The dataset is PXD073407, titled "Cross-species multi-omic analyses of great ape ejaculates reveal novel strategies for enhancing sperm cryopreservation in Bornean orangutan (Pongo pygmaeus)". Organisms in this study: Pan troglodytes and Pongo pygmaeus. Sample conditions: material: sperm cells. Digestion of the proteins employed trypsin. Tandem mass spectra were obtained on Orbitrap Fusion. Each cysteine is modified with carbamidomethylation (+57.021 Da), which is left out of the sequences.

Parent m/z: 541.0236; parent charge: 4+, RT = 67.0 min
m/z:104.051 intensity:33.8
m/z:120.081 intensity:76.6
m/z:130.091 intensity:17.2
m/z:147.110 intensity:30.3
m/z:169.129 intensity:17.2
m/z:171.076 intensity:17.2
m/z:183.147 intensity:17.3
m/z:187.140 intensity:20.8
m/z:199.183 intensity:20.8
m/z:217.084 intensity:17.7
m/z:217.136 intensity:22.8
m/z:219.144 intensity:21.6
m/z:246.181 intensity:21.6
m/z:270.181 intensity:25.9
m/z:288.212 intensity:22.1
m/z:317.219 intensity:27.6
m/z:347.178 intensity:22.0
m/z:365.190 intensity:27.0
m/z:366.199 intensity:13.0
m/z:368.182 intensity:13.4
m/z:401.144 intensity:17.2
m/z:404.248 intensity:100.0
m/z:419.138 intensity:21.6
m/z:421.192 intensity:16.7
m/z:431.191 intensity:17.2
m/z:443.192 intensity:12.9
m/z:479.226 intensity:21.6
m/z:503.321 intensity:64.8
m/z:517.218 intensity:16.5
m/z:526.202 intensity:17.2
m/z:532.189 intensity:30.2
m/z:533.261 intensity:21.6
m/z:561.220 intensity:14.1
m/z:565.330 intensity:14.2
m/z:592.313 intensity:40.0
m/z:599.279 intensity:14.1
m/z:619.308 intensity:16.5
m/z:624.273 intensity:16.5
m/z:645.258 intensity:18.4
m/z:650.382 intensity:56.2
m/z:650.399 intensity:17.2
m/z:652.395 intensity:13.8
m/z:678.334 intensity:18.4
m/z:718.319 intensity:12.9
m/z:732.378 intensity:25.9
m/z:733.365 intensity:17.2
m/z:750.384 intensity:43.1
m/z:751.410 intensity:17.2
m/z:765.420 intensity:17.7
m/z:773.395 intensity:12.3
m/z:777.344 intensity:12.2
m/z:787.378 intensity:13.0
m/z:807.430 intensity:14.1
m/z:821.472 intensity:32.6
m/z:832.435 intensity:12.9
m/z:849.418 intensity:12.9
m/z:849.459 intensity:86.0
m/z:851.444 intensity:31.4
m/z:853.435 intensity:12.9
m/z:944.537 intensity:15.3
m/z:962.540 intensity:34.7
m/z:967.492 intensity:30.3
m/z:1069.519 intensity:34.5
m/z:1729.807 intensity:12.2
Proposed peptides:
#1 NLHNITGVLMTDSDFVSAVK, secure, 99%
Molecular formula: C94H153N25O31S
Error: -10.7 ppm
Explained intensity: 50%
Bonds covered: 12 of 19
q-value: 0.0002
Residues whose order the peaks leave open: N1-H3, N4-I5, T6-G7, M10-T11, D12-S13, V19-K20
Assigned peaks:
  104.051 M immonium
  120.081 F immonium
  246.181 y2
  270.181 int(GVL)
  317.219 y3
  347.178 b3-H2O
  365.190 b3
  404.248 y4
  419.138 int(TDSD)
  503.321 y5
  592.313 b5
  650.382 y6
  732.378 b7-H2O
  733.365 b7-NH3
  750.384 b7
  765.420 y7
  832.435 b8-NH3
  849.459 b8
  944.537 b9-H2O
  962.540 b9
  967.492 y9